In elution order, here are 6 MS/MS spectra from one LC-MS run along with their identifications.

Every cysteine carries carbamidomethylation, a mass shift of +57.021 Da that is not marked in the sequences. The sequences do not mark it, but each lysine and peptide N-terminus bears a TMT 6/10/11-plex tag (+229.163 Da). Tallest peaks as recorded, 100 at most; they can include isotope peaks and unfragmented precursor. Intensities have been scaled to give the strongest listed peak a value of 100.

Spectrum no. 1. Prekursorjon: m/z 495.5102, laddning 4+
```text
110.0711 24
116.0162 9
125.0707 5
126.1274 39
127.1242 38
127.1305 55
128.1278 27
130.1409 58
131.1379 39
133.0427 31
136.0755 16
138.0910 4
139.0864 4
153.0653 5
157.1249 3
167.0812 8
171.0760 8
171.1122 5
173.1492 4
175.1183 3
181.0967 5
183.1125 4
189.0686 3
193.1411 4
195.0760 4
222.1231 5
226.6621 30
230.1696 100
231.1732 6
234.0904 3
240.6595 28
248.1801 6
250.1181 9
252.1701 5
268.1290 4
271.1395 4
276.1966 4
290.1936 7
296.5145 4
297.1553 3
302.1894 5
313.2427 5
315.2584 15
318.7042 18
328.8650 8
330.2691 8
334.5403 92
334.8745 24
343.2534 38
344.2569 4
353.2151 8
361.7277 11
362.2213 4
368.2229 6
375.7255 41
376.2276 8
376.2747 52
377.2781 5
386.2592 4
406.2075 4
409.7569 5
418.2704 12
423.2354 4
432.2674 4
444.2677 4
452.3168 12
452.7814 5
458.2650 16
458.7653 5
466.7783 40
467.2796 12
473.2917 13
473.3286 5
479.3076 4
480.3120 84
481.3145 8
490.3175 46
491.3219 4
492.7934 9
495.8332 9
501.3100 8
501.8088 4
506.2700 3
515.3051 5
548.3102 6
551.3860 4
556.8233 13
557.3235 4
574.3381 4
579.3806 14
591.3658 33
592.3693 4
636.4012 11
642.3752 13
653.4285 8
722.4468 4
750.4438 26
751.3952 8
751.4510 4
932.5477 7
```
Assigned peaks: 110.0711 is immonium H, 126.1274 is tag reporter, 127.1242 is tag reporter, 127.1305 is tag reporter, 128.1278 is tag reporter, 130.1409 is tag reporter, 131.1379 is tag reporter, 133.0427 is immonium C(cam), 230.1696 is tag ion, 231.1732 is tag ion M+1, 240.6595 is b2 2+, 271.1395 is int. VGN, 290.1936 is b3 2+, 315.2584 is a1, 318.7042 is b4 2+, 343.2534 is b1, 344.2569 is b1 M+1, 375.7255 is b5 2+, 376.2276 is b5 2+ M+1, 376.2747 is y1, 377.2781 is y1 M+1, 432.2674 is b6 2+, 452.3168 is a2, 466.7783 is b7-H3PO4 2+, 467.2796 is b7-H3PO4 2+ M+1, 473.2917 is y2-NH3, 480.3120 is b2, 481.3145 is b2 M+1, 490.3175 is y2, 491.3219 is y2 M+1, 515.3051 is b8-H3PO4 2+, 551.3860 is a3, 574.3381 is y3-NH3, 579.3806 is b3, 591.3658 is y3, 592.3693 is y3 M+1, 636.4012 is b4, 722.4468 is a5, 750.4438 is b5, 751.3952 is y4, 751.4510 is b5 M+1, 932.5477 is b7-H3PO4
Suggested sequence: LHVGNIS[Phospho]PTCTNK
Confidence: 99%
Other contenders: none in contention

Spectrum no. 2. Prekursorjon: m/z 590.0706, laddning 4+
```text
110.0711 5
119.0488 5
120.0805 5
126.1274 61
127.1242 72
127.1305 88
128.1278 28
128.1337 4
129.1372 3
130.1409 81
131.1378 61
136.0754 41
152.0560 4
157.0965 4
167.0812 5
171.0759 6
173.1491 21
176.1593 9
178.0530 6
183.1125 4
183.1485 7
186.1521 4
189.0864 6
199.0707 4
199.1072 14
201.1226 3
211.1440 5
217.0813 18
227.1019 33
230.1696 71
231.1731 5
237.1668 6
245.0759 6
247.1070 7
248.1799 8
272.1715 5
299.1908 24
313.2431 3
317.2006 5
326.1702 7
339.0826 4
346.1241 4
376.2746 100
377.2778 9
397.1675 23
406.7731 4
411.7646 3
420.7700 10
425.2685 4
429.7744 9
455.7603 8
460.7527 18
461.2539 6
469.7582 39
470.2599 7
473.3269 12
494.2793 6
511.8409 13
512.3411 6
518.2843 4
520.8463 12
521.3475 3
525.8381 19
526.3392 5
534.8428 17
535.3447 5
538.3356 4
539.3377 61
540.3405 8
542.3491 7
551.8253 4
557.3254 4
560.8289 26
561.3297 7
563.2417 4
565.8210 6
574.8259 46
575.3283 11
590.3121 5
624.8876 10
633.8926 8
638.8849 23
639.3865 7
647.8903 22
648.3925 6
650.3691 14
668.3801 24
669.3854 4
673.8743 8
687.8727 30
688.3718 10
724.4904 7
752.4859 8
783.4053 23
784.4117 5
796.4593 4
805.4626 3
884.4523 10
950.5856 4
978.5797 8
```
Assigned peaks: 126.1274 is tag reporter, 127.1242 is tag reporter, 127.1305 is tag reporter, 128.1278 is tag reporter, 128.1337 is tag reporter, 129.1372 is tag reporter, 130.1409 is tag reporter, 131.1378 is tag reporter, 136.0754 is immonium Y, 183.1125 is int. VT-H2O, 183.1485 is int. PL-CO, 189.0864 is int. TD-CO, 199.0707 is int. TD-H2O, 199.1072 is int. PE-CO, 201.1226 is int. VT, 211.1440 is int. PL, 217.0813 is int. TD, 227.1019 is int. PE, 230.1696 is tag ion, 231.1731 is tag ion M+1, 245.0759 is int. DE, 326.1702 is int. PEV, 346.1241 is int. TDE, 376.2746 is y1, 377.2778 is y1 M+1, 397.1675 is b1, 420.7700 is b4-H3PO4 2+, 460.7527 is b4-H2O 2+, 461.2539 is b4-H2O 2+ M+1, 469.7582 is b4 2+, 470.2599 is b4 2+ M+1, 518.2843 is b5 2+, 525.8381 is b6-H3PO4 2+, 526.3392 is b6-H3PO4 2+ M+1, 539.3377 is y2, 540.3405 is y2 M+1, 542.3491 is int. PSK, 563.2417 is b3-H2O, 565.8210 is b6-H2O 2+, 574.8259 is b6 2+, 575.3283 is b6 2+ M+1, 638.8849 is b8-H3PO4 2+, 639.3865 is b8-H3PO4 2+ M+1, 650.3691 is y3-H2O, 668.3801 is y3, 669.3854 is y3 M+1, 687.8727 is b8 2+, 688.3718 is b8 2+ M+1, 752.4859 is int. PSKPL, 783.4053 is y4, 784.4117 is y4 M+1, 796.4593 is b11-H3PO4 2+, 884.4523 is y5
Suggested sequence: S[Phospho]PSKPLPEVTDEYK
Confidence: 98%
Other contenders: none in contention

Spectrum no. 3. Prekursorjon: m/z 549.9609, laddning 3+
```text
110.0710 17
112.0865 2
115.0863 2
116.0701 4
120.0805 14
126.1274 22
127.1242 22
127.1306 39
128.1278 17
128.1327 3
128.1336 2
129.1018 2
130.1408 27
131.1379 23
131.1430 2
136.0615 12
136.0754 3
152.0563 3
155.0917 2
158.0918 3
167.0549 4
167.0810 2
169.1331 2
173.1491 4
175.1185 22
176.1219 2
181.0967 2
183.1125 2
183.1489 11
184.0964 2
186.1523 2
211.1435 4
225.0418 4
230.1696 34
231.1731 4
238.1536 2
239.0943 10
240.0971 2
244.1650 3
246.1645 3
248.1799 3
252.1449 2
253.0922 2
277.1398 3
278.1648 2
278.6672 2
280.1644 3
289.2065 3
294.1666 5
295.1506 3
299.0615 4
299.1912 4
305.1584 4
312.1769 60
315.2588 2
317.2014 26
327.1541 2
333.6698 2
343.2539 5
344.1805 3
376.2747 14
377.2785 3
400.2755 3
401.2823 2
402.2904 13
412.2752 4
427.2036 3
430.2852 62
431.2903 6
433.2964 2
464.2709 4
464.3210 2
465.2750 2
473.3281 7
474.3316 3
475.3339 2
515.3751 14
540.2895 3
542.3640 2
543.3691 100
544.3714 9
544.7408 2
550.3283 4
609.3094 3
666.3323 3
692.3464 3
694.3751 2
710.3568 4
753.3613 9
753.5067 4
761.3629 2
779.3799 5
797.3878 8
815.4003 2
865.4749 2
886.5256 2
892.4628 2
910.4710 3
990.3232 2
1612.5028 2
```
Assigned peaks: 110.0710 is immonium H, 112.0865 is immonium R-NH3, 126.1274 is tag reporter, 127.1242 is tag reporter, 127.1306 is tag reporter, 128.1278 is tag reporter, 128.1327 is tag reporter, 128.1336 is tag reporter, 130.1408 is tag reporter, 131.1379 is tag reporter, 131.1430 is tag reporter, 158.0918 is y1-NH3, 175.1185 is y1, 176.1219 is y1 M+1, 183.1489 is int. LP-CO, 211.1435 is int. LP, 230.1696 is tag ion, 231.1731 is tag ion M+1, 253.0922 is int. DH, 289.2065 is a1, 294.1666 is y2-H2O, 295.1506 is y2-NH3, 305.1584 is y5-H3PO4 2+, 312.1769 is y2, 317.2014 is b1, 402.2904 is a2, 412.2752 is b2-H2O, 427.2036 is y3, 430.2852 is b2, 431.2903 is b2 M+1, 515.3751 is a3, 540.2895 is y4, 543.3691 is b3, 544.3714 is b3 M+1, 544.7408 is y9-NH3 2+, 609.3094 is y5-H3PO4, 666.3323 is y11 2+, 710.3568 is y6-H3PO4, 753.5067 is b5, 797.3878 is y7-H3PO4, 910.4710 is y8-H3PO4
Suggested sequence: SLLPLSTS[Phospho]LDHR
Confidence: 95%
Other contenders: none in contention

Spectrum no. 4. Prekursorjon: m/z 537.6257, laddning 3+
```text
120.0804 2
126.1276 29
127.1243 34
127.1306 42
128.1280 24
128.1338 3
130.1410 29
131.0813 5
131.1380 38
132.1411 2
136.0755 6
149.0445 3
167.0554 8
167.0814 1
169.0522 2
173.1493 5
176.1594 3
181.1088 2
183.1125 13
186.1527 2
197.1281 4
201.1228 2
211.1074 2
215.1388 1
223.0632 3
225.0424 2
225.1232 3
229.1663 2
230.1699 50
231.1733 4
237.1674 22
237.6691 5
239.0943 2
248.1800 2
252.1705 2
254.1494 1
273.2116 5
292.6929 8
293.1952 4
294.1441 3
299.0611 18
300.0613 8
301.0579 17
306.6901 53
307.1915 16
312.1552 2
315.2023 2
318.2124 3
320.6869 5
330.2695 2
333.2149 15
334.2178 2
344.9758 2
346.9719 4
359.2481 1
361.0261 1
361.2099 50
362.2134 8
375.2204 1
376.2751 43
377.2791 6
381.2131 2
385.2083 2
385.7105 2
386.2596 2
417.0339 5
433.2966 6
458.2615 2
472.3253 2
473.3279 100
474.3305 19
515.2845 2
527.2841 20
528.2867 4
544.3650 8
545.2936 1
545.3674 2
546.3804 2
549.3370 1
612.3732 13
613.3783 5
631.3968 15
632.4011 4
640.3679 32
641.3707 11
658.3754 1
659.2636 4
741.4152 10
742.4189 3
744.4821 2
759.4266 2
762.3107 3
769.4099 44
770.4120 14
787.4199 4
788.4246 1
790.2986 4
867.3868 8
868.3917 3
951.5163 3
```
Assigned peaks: 126.1276 is tag reporter, 127.1243 is tag reporter, 127.1306 is tag reporter, 128.1280 is tag reporter, 128.1338 is tag reporter, 130.1410 is tag reporter, 131.1380 is tag reporter, 132.1411 is tag reporter M+1, 183.1125 is int. IS-H2O, 201.1228 is int. IS, 230.1699 is tag ion, 231.1733 is tag ion M+1, 237.1674 is y2 2+, 237.6691 is y2 2+ M+1, 333.2149 is a1, 334.2178 is a1 M+1, 359.2481 is y1-NH3, 361.2099 is b1, 362.2134 is b1 M+1, 376.2751 is y1, 377.2791 is y1 M+1, 385.2083 is y8 3+, 458.2615 is b2, 473.3279 is y2, 474.3305 is y2 M+1, 527.2841 is b3-H3PO4, 528.2867 is b3-H3PO4 M+1, 544.3650 is y3, 545.3674 is y3 M+1, 631.3968 is y4, 632.4011 is y4 M+1, 640.3679 is b4-H3PO4, 641.3707 is b4-H3PO4 M+1, 744.4821 is y5, 769.4099 is b5-H3PO4, 770.4120 is b5-H3PO4 M+1, 867.3868 is b5, 868.3917 is b5 M+1
Suggested sequence: MPS[Phospho]LEISAPK
Confidence: 99%
Other contenders: none in contention

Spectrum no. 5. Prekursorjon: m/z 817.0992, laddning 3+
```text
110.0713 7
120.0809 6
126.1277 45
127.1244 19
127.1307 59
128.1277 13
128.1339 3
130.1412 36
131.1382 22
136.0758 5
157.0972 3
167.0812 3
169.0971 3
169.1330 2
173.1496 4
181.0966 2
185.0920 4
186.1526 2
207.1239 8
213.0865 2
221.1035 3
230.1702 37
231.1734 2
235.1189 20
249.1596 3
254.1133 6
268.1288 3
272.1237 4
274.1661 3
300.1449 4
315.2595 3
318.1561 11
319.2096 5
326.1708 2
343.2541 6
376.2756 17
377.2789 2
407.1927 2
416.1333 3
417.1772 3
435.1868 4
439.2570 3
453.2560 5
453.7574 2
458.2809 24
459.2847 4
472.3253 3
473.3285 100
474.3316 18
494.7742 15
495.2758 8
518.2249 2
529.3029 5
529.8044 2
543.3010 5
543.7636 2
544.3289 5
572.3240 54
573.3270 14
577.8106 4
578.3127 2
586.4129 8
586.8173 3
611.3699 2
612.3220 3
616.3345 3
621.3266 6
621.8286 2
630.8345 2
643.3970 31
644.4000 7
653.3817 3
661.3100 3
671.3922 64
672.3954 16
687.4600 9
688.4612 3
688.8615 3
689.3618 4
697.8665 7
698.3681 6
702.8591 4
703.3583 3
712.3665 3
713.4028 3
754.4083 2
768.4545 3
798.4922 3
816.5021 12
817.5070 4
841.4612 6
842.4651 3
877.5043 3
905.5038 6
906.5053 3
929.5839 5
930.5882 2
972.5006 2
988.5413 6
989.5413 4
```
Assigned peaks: 110.0713 is immonium H, 126.1277 is tag reporter, 127.1244 is tag reporter, 127.1307 is tag reporter, 128.1277 is tag reporter, 128.1339 is tag reporter, 130.1412 is tag reporter, 131.1382 is tag reporter, 136.0758 is immonium Y, 157.0972 is int. PS-CO, 167.0812 is int. PS-H2O, 185.0920 is int. PS, 207.1239 is int. PH-CO, 230.1702 is tag ion, 231.1734 is tag ion M+1, 235.1189 is int. PH, 254.1133 is int. PSS-H2O, 272.1237 is int. PSS, 315.2595 is a1, 343.2541 is b1, 376.2756 is y1, 377.2789 is y1 M+1, 416.1333 is int. PHT[Phospho], 435.1868 is int. PSSY, 453.2560 is b6 2+, 453.7574 is b6 2+ M+1, 458.2809 is b2, 459.2847 is b2 M+1, 473.3285 is y2, 474.3316 is y2 M+1, 494.7742 is b7-H3PO4 2+, 495.2758 is b7-H3PO4 2+ M+1, 543.3010 is b8-H3PO4 2+, 543.7636 is b7 2+, 544.3289 is a3, 572.3240 is b3, 573.3270 is b3 M+1, 586.4129 is y3, 586.8173 is b9-H3PO4 2+, 643.3970 is a4, 644.4000 is a4 M+1, 653.3817 is b4-H2O, 671.3922 is b4, 672.3954 is b4 M+1, 687.4600 is y4, 688.4612 is y4 M+1, 798.4922 is y5-H2O, 877.5043 is a6, 905.5038 is b6, 906.5053 is b6 M+1, 929.5839 is y6, 930.5882 is y6 M+1, 988.5413 is b7-H3PO4, 989.5413 is b7-H3PO4 M+1
Suggested sequence: LDNVPHT[Phospho]PSSYIETLPK
Confidence: 99%
Other contenders: none in contention

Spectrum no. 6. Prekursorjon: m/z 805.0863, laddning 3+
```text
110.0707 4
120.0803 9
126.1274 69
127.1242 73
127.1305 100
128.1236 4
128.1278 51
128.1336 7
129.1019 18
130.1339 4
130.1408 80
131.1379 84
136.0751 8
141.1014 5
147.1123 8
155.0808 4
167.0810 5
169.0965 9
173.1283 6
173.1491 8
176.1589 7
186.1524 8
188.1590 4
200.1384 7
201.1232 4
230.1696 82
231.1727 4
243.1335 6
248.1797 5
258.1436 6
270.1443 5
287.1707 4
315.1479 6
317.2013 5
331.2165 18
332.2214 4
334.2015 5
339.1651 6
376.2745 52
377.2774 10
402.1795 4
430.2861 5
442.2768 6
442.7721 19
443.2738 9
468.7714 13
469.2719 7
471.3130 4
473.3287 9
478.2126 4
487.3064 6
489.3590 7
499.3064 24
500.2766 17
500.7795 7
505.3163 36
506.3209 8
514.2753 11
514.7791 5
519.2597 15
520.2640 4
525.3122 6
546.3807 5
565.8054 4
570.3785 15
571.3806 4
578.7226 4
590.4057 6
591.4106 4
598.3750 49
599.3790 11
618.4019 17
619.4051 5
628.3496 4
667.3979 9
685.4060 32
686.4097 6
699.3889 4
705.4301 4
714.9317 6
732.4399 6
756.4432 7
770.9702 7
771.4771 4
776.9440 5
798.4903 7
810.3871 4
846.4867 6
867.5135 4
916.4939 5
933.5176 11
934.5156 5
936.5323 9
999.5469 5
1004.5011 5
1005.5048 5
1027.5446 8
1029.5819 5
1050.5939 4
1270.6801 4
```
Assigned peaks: 126.1274 is tag reporter, 127.1242 is tag reporter, 127.1305 is tag reporter, 128.1236 is tag reporter, 128.1278 is tag reporter, 128.1336 is tag reporter, 130.1339 is tag reporter, 130.1408 is tag reporter, 131.1379 is tag reporter, 230.1696 is tag ion, 231.1727 is tag ion M+1, 258.1436 is int. AVS, 331.2165 is b1, 332.2214 is b1 M+1, 376.2745 is y1, 377.2774 is y1 M+1, 471.3130 is a3, 487.3064 is y2-H2O, 499.3064 is b3, 505.3163 is y2, 506.3209 is y2 M+1, 570.3785 is a4, 571.3806 is a4 M+1, 598.3750 is b4, 599.3790 is b4 M+1, 618.4019 is y3, 619.4051 is y3 M+1, 667.3979 is b5-H2O, 685.4060 is b5, 686.4097 is b5 M+1, 732.4399 is y4, 798.4903 is b6, 846.4867 is y5, 867.5135 is b7-H3PO4, 916.4939 is y6-NH3, 933.5176 is y6, 934.5156 is y6 M+1, 1027.5446 is b8-H3PO4, 1029.5819 is y7-NH3
Suggested sequence: TPAVSIS[Phospho]CLELSNNLEK
Confidence: 99%
Other contenders: none in contention

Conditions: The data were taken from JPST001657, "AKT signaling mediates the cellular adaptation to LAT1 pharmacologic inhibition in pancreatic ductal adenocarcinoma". Taxon: Homo sapiens. The peptides come from proteins digested with trypsin. Data were collected on Q Exactive.